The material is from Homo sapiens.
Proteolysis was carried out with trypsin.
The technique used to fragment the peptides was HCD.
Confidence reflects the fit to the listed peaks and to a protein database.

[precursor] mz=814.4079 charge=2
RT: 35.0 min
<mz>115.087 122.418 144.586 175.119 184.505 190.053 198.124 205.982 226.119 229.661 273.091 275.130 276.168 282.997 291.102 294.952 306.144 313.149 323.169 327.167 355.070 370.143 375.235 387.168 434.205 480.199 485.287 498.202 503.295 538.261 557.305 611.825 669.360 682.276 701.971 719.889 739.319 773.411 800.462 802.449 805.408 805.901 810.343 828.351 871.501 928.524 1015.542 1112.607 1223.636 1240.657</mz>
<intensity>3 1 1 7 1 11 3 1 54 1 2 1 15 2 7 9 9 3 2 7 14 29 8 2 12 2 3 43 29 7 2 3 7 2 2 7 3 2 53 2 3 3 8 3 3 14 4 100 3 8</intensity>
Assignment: [Acetyl]-M[Oxidation]TPQPSGAPTVQVTR
Probability correct: 0.99
Next best: none found
Calculated mass: 1626.8036 Da
Precursor mass error: -1.4 ppm
Intensity explained: 85%
Bonds covered: 11 of 14
From protein: Neurogenin-3 (NEUROG3, Q9Y4Z2)
Protein's organism: Homo sapiens
Neutral mass: 1626.801 Da
Order taken from the database: P5-S6, P9-V11
Fragment assignments:
- 175.119: y1
- 276.168: y2
- 375.235: y3
- 503.295: y4
- 800.462: y7
- 871.501: y8
- 928.524: y9
- 1112.607: y11
- 1240.657: y12
- 669.360: y13(2+)
- 719.889: y14(2+)
- 190.053: b1
- 291.102: b2
- 828.351: b8
- 485.287: y4-18
- 1223.636: y12-17
- 611.825: y12-18(2+)
- 273.091: b2-18
- 370.143: b3-18
- 498.202: b4-18
- 810.343: b8-18
- 805.408: precursor-18(2+)
- 805.901: precursor-17(2+)
- 198.124: PQ-28 internal
- 226.119: PQ internal
- 313.149: QPS internal
- 323.169: PQP internal
- 327.167: TPQ internal
- 538.261: PQPSGA internal